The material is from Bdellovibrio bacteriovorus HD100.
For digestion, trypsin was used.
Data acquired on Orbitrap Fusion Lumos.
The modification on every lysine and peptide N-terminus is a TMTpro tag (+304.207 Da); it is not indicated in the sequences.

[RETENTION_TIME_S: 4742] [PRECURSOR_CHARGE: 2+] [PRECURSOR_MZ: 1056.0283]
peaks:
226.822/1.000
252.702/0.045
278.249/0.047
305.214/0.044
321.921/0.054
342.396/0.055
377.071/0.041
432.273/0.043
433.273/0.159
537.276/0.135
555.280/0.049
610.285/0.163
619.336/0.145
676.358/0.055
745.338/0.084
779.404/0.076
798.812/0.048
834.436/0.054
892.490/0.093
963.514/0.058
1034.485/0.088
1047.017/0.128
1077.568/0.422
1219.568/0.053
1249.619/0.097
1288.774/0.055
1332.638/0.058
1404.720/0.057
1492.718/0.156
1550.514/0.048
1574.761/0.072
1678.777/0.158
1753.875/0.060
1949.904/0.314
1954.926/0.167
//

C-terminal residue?
R (arginine).

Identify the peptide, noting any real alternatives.
1. QGEGWGDNAILESAGFR (confident, 99%)

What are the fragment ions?
305.214 is tag ion; 433.273 is b1; 537.276 is y5; 619.336 is b3; 676.358 is b4; 779.404 is y7; 892.490 is y8; 963.514 is y9; 1034.485 is b7; 1047.017 is precursor-H2O++; 1077.568 is y10; 1219.568 is b9; 1249.619 is y12; 1332.638 is b10; 1492.718 is y14; 1574.761 is b12; 1678.777 is y16